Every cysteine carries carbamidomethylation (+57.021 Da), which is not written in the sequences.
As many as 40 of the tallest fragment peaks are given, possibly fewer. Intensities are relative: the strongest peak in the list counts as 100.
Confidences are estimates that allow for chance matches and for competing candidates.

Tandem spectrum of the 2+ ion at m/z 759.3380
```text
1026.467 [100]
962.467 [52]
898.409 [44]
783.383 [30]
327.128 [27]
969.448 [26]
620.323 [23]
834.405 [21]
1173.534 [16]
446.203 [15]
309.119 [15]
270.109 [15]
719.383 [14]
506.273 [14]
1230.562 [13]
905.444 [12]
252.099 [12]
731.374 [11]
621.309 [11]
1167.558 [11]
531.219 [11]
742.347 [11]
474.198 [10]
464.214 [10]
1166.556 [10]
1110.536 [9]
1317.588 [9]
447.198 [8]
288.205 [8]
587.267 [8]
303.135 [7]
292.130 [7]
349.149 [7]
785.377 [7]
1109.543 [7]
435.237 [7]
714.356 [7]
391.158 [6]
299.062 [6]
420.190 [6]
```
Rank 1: EASGFGADYNAM(ox)IR 0.99
Modified residues: oxidation on M12; Molecular formula: C64H96N18O23S; Explained intensity: 78%; Stretches of unproven order: E1-A2, I13-R14
Peak identities: 270.109 is b3-H2O, 288.205 is y2, 292.130 is SGF internal, 327.128 is b4-H2O, 349.149 is YNA internal, 435.237 is y3, 474.198 is b5-H2O, 506.273 is y4, 531.219 is b6-H2O, 587.267 is y10²⁺, 620.323 is y5, 719.383 is y6-CH4SO, 783.383 is y6, 834.405 is y7-CH4SO, 898.409 is y7, 905.444 is y8-CH4SO, 962.467 is y9-CH4SO, 969.448 is y8, 1026.467 is y9, 1109.543 is y10-CH4SO, 1166.556 is y11-CH4SO, 1167.558 is y11-CH4SO isotope, 1173.534 is y10, 1230.562 is y11, 1317.588 is y12

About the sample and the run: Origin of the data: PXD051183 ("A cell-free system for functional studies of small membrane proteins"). Material from Escherichia coli was analysed. The sample: extract: anti-FLAG magnetic bead pull-down. Enzyme: trypsin. Measurements were performed with Orbitrap Exploris 480 as the instrument.